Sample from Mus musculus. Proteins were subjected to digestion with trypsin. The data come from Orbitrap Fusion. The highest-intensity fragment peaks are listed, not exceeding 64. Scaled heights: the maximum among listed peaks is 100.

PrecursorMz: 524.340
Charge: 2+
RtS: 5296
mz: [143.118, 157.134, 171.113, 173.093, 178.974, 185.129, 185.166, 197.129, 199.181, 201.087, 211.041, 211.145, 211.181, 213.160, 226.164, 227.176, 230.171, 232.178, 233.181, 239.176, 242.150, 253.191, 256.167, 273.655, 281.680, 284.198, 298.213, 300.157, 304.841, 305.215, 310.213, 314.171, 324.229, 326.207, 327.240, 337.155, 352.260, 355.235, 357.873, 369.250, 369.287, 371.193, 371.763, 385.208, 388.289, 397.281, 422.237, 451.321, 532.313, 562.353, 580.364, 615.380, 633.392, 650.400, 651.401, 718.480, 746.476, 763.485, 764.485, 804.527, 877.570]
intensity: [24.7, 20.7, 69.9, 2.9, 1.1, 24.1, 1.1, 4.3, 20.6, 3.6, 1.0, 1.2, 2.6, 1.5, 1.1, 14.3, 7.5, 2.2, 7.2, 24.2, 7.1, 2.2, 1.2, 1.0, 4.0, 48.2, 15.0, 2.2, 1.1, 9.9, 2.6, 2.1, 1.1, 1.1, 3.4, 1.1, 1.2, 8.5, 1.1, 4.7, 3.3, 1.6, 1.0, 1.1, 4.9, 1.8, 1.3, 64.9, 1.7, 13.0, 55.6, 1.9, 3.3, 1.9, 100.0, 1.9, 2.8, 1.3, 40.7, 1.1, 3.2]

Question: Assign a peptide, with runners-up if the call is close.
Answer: VAILAEK(+304.21) (0.98)

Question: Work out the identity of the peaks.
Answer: {"y1": 451.321, "y2": 580.364, "y3": 651.401, "y4": 764.485, "y5": 877.570, "b2": 171.113, "b3": 284.198, "b4": 397.281, "y2-H2O": 562.353, "y3-H2O": 633.392, "y4-H2O": 746.476, "a2": 143.118, "a4": 369.287, "internal-AI-CO": 157.134, "internal-AE-CO": 173.093, "internal-AI": 185.129, "internal-IL-CO": 199.181, "internal-AE": 201.087, "internal-IL": 227.176, "internal-AIL": 298.213, "internal-LAE": 314.171, "internal-AILA": 369.250, "cleaved tag": 305.215}

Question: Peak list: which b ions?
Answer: b2, b3 and b4.

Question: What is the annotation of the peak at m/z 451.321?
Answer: The peak at m/z 451.321 comes from y1, that is, the last residue (K), charge 1+.

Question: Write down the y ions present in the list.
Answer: y1, y2, y3, y4 and y5.

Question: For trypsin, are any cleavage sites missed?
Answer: No.